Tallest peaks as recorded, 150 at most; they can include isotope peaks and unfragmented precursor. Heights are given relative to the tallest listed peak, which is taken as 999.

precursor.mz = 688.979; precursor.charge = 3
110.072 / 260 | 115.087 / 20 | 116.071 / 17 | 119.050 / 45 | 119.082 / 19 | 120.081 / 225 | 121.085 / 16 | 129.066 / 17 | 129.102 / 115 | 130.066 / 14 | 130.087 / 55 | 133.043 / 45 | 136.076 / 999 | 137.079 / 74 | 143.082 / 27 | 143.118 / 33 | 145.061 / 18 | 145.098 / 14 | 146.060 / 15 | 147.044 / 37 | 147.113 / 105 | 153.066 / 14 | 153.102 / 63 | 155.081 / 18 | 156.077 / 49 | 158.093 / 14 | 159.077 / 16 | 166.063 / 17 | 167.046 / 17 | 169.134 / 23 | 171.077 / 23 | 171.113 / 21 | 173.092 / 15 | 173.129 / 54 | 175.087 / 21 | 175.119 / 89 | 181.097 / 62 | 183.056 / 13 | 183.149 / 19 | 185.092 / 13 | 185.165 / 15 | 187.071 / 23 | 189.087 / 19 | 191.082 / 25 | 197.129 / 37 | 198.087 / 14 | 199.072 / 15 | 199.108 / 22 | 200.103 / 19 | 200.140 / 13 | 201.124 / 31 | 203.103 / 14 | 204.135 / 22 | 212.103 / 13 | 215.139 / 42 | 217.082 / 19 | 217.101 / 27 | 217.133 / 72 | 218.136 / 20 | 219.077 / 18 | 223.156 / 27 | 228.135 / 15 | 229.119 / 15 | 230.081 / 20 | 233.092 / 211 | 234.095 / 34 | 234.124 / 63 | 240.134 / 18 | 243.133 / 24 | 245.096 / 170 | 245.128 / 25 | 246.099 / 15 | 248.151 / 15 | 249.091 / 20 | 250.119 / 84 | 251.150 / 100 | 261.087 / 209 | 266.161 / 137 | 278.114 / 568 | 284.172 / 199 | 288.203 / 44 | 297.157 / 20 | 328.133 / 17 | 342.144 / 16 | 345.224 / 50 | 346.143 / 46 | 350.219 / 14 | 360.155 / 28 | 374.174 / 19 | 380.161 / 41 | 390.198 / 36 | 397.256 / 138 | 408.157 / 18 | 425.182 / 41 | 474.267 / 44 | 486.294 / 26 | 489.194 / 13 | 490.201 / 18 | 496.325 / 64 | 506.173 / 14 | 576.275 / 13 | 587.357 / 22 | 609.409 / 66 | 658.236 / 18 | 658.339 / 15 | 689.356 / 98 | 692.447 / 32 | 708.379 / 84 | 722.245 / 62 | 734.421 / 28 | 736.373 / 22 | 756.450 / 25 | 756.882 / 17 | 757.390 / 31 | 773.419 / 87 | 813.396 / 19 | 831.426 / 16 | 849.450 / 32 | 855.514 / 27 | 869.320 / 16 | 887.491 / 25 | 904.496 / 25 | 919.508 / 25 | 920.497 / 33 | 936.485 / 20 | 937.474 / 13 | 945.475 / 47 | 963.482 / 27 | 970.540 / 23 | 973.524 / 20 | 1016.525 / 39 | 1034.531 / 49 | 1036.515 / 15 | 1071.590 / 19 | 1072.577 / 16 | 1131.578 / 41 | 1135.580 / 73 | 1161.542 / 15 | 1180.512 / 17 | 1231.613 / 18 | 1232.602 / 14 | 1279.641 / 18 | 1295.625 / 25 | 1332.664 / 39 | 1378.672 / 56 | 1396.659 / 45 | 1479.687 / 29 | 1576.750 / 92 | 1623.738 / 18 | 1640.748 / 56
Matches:
1. YNFPM[Oxidation]TC[Carbamidomethyl]TDYM[Oxidation]LVLHK (prob. 0.99)
Explained intensity: 62%
Backbone bonds with an ion: 13 of 15
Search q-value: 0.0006
Observed mass: 2063.915 Da
Order taken from the database: Y1-N2, P4-M5
Peaks accounted for: 147.11 y1, 284.17 y2, 397.26 y3, 496.33 y4, 609.41 y5, 756.45 y6, 919.51 y7, 1034.53 y8, 1135.58 y9, 1295.63 y10, 1396.66 y11, 1640.75 y13, 278.11 b2, 425.18 b3, 129.10 y1-H2O, 130.09 y1-NH3, 266.16 y2-H2O, 692.45 y6-CH4SO, 855.51 y7-CH4SO, 970.54 y8-CH4SO, 1016.53 y8-H2O, 1071.59 y9-CH4SO, 1231.61 y10-CH4SO, 1332.66 y11-CH4SO, 1576.75 y13-CH4SO, 1623.74 y13-NH3, 261.09 b2-NH3, 408.16 b3-NH3, 250.12 a2, 189.09 TD-CO internal, 199.07 TD-H2O internal, 217.08 TD internal, 217.10 PM[Oxidation]-CO internal, 217.13 FP-CO internal, 223.16 LH-CO internal, 245.10 PM[Oxidation] internal, 245.13 FP internal, 249.09 M[Oxidation]T internal, 251.15 LH internal, 328.13 PM[Oxidation]T-H2O internal, 346.14 PM[Oxidation]T internal, 350.22 VLH internal, 506.17 PM[Oxidation]TC[Carbamidomethyl] internal, 722.25 PM[Oxidation]TC[Carbamidomethyl]TD internal, 110.07 imm H, 120.08 imm F, 133.04 imm C(cam), 136.08 imm Y, 121.09 imm F+i, 137.08 imm Y+i, 218.14 FP-CO internal+i, 246.10 PM[Oxidation] internal+i

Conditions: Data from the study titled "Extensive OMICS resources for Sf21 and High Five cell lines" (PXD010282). Species in the dataset: Spodoptera frugiperda and Trichoplusia ni. Conditions of this sample: strain: Sf21; material: cells; extract: tryptic peptides, high pH reversed-phase prefractionated; method: MaxQuant Andromeda peak list, HCD FTMS. Peptides were generated by digestion with trypsin. Charge deconvolution was applied to those fragments whose charge was readable.